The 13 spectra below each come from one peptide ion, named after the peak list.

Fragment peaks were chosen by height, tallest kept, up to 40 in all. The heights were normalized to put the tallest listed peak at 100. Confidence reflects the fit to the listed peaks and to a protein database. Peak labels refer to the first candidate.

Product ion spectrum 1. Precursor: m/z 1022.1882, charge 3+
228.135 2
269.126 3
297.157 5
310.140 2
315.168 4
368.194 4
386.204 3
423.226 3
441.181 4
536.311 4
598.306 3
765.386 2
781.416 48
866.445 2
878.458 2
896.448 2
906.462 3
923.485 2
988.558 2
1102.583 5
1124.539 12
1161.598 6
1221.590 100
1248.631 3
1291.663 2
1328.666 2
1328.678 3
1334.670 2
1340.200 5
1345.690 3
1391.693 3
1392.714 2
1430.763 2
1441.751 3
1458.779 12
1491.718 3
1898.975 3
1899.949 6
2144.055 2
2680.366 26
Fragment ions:
y7 781.416
y8 896.448
y10 1124.539
y11 1221.590
y12 1334.670
y13 1391.693
y20 2144.055
y24(2+) 1291.663
y25(2+) 1340.200
b4 315.168
b5 386.204
b4-H2O 297.157
b5-H2O 368.194
int(VGA) 228.135
int(PPD) 310.140
int(PPDI) 423.226
int(PPMD) 441.181
int(PPDIL) 536.311
Putative peptide: ASVGAPPDILGPLGQNWGLPPMDPHVMAAR
Estimated confidence: 0.90

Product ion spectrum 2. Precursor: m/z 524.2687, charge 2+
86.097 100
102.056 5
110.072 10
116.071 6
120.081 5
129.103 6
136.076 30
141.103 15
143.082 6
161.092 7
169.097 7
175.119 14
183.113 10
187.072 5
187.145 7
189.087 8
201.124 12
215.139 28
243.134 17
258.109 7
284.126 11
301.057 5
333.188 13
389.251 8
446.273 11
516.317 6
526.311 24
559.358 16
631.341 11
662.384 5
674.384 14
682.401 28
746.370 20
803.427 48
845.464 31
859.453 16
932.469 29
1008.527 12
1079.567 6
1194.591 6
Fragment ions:
y1 175.119
y4 516.317
y5 631.341
y6 746.370
y7 859.453
b2 189.087
a2 161.092
immonium L/I 86.097
immonium E 102.056
Putative peptide: STLDDVIER
Estimated confidence: 0.99

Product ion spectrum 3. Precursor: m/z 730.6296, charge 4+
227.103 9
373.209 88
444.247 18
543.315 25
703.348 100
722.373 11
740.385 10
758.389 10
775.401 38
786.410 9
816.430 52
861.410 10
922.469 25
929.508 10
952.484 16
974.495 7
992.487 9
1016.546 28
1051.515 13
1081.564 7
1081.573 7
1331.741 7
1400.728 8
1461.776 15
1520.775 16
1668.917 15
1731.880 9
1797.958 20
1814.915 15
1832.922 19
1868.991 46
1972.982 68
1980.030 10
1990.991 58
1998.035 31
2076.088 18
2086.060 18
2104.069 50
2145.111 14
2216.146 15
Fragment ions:
y3 373.209
y5 543.315
y6 703.348
y7 816.430
y8 929.508
y9 1016.546
y15 1668.917
y16 1797.958
y17 1868.991
y18 1998.035
y19 2145.111
y20 2216.146
b4 444.247
b7 775.401
b8 922.469
b9 1051.515
b13 1520.775
b15 1731.880
b16 1832.922
b17(2+) 952.484
b18 1990.991
b19 2104.069
y18-H2O 1980.030
b16-H2O 1814.915
b18-H2O 1972.982
b19-H2O 2086.060
a19 2076.088
int(PE) 227.103
Putative peptide: IKSDPYAFEAELRPNTASLIC(cam)GLPEK
Estimated confidence: 0.99

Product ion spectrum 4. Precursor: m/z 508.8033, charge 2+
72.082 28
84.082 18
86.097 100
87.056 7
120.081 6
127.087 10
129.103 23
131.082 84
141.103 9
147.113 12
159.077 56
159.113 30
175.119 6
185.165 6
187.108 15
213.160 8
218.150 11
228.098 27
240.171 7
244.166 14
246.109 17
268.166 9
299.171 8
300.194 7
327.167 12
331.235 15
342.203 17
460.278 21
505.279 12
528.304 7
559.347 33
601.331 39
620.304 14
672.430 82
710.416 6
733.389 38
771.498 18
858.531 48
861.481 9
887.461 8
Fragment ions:
y1 147.113
y2 218.150
y3 331.235
y4 460.278
y5 559.347
y6 672.430
y7 771.498
y8 858.531
b2 159.077
b3 246.109
y1-H2O 129.103
b3-H2O 228.098
b4-H2O 327.167
a2 131.082
int(SV-CO) 159.113
int(VL-CO) 185.165
int(SV) 187.108
int(VL) 213.160
int(SVL) 300.194
int(LVE) 342.203
immonium V 72.082
immonium K-NH3 84.082
immonium L/I 86.097
Putative peptide: SASVLVELAK
Estimated confidence: 0.99

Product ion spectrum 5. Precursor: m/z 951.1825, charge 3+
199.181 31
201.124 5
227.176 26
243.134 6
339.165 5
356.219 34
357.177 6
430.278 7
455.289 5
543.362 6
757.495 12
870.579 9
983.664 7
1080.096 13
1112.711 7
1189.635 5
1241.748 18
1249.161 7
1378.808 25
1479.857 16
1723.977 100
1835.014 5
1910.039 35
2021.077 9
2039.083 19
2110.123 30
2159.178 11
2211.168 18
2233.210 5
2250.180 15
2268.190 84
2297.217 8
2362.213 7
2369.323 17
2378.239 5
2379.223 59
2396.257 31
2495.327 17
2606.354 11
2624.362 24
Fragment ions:
y4 430.278
y5 543.362
y7 757.495
y8 870.579
y9 983.664
y10 1112.711
y11 1241.748
y12 1378.808
y13 1479.857
y15 1723.977
y17 1910.039
y18 2039.083
y19 2110.123
y20 2211.168
y21 2268.190
y22 2396.257
y23 2495.327
y24 2624.362
b2 227.176
b3 356.219
b4 455.289
y16-H2O 1835.014
y18-H2O 2021.077
y21-H2O 2250.180
y22-H2O 2378.239
y22-NH3 2379.223
y24-H2O 2606.354
a2 199.181
int(IE) 243.134
int(EVQ-H2O) 339.165
int(EVQ) 357.177
Putative peptide: IIEVQGTAEGEPFTHEELLTLLALAR isolated at M+1
Estimated confidence: 0.90

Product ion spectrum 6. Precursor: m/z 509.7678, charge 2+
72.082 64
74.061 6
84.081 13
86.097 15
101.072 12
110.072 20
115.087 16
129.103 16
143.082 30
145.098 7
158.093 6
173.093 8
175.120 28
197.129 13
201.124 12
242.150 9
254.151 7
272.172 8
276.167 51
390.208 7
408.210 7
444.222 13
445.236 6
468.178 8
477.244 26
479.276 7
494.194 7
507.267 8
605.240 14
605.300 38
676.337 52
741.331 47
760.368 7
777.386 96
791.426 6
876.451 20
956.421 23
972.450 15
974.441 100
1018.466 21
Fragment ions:
y1 175.120
y3 390.208
y4 477.244
y5 605.300
y6 676.337
y7 777.386
y8 876.451
b2 143.082
b3 242.150
y1-NH3 158.093
y7-NH3 760.368
a2 115.087
int(TA-CO) 145.098
int(TA) 173.093
int(VT) 201.124
immonium V 72.082
immonium T 74.061
immonium Q 101.072
Putative peptide: AAVTAQSSQR
Estimated confidence: 0.99

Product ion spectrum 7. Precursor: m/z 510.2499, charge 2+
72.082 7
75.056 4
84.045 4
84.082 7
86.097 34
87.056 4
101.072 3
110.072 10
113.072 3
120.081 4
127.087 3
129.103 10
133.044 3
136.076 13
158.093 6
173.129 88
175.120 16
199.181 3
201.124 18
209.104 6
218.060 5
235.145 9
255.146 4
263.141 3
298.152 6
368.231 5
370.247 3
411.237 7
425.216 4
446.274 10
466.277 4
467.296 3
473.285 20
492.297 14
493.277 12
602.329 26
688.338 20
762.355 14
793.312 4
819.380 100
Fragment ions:
y1 175.120
y4 473.285
y5 602.329
y6 762.355
y7 819.380
b2 201.124
y1-NH3 158.093
a2 173.129
int(GC(cam)) 218.060
immonium E-H2O 84.045
immonium L/I 86.097
immonium Q 101.072
immonium C(cam) 133.044
Putative peptide: SLGC(cam)EGQIR
Estimated confidence: 0.99

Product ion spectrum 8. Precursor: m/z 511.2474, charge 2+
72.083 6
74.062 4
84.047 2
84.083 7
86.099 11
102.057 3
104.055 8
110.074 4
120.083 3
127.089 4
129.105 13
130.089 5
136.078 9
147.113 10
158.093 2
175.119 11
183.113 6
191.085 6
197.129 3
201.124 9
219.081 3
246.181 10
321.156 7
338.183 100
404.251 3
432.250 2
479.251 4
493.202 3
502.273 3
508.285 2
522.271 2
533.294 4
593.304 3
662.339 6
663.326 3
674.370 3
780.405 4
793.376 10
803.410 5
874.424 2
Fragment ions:
y1 147.113
y2 246.181
y4 432.250
y6 674.370
y7 803.410
b2 219.081
y1-NH3 130.089
a2 191.085
parent-CH4SO(2+) 479.251
immonium V 72.083
immonium L/I 86.099
immonium M 104.055
Putative peptide: M(ox)AEELADVK
Estimated confidence: 0.99

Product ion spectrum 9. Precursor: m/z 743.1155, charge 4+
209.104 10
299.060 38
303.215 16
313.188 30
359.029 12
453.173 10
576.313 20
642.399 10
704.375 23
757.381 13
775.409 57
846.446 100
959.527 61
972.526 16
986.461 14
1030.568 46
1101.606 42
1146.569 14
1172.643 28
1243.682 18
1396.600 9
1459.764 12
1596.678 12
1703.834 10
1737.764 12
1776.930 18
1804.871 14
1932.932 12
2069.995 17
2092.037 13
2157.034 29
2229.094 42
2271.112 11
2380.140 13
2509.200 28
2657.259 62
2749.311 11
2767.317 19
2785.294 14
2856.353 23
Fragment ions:
y2 303.215
y5 576.313
y6 704.375
y7 775.409
y8 846.446
y9 959.527
y10 1030.568
y11 1101.606
y12 1172.643
y13 1243.682
y15 1459.764
y17 1703.834
y18 1804.871
y19 1932.932
y20 2069.995
y21 2157.034
y22(3+) 757.381
y25 2657.259
y27 2856.353
b3 313.188
y23-H2O 2380.140
y24-NH3 2509.200
y26-H2O 2767.317
Putative peptide: LAQMQQLSHQTDESEAAAAIAAQTGDRK
Estimated confidence: 0.99

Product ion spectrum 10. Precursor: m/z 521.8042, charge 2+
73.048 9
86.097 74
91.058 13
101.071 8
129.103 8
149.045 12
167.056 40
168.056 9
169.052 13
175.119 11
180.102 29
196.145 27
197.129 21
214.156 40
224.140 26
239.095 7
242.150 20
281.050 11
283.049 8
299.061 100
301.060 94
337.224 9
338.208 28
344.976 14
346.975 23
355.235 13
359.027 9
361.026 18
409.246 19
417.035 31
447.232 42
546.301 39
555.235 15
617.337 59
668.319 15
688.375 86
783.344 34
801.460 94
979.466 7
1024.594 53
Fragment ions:
y1 175.119
y4 447.232
y5 546.301
y6 617.337
y7 688.375
y8 801.460
b2 242.150
b3 355.235
b2-H2O 224.140
b3-H2O 337.224
b3-NH3 338.208
b4-NH3 409.246
a1 101.071
a2 214.156
immonium L/I 86.097
Putative peptide: QLLAAVGQSR
Estimated confidence: 0.99

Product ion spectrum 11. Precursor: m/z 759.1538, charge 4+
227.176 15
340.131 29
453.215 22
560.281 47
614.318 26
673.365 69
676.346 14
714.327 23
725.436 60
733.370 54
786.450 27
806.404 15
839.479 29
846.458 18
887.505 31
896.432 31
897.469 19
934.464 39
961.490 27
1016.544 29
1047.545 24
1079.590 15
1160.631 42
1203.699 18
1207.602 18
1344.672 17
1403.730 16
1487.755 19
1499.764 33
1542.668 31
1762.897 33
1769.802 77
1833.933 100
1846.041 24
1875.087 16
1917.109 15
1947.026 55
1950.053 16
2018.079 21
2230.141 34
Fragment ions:
y4 560.281
y5 673.365
y6 786.450
y7 887.505
y8 1016.544
b6 614.318
b17 1762.897
b18 1833.933
b19 1947.026
b20 2018.079
b22-H2O 2230.141
Putative peptide: ADEGKLPLALDSRPPSDALAETLLQEQR
Estimated confidence: 0.90

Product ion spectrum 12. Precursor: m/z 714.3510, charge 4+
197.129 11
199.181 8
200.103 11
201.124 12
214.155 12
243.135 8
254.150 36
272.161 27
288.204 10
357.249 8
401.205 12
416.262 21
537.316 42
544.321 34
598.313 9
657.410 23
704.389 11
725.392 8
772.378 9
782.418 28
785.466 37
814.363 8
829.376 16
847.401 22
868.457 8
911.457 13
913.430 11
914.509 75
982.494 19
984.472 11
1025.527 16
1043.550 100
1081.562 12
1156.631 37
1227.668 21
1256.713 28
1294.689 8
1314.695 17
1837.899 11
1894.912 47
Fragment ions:
y5 537.316
y7 725.392
y8 782.418
y9 911.457
y10 982.494
y11 1081.562
y17 1837.899
y18 1894.912
b8 847.401
b8-H2O 829.376
a2 214.155
Putative peptide: QIAQYADGIGPDYHMLVAEGSTPGHVK
Estimated confidence: 0.90

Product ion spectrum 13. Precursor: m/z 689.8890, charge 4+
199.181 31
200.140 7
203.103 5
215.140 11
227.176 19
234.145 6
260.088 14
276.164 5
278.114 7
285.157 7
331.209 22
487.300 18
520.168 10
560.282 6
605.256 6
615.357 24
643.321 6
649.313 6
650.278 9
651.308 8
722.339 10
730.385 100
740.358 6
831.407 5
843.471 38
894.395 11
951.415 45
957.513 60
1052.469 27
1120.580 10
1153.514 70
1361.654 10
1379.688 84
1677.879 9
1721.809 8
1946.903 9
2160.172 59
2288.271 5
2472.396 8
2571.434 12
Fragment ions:
y2 234.145
y14 1677.879
y19 2160.172
y20 2288.271
y22 2472.396
y23 2571.434
b3 285.157
Putative peptide: GQVLAKPGSIKPHTKFESEVYILSK
Estimated confidence: 0.90

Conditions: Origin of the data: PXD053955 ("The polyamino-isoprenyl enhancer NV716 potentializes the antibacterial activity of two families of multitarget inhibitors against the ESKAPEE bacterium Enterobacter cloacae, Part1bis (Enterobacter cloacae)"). The sample was sourced from Enterobacter cloacae. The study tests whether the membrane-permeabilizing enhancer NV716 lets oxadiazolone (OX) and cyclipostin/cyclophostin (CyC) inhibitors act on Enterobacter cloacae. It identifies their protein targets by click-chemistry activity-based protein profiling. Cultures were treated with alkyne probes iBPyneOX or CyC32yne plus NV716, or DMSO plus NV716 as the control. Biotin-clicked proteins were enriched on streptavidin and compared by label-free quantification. Digested with trypsin. These spectra were measured on Q Exactive Plus. Fragment peaks have been charge-reduced to 1+ wherever their charge could be determined.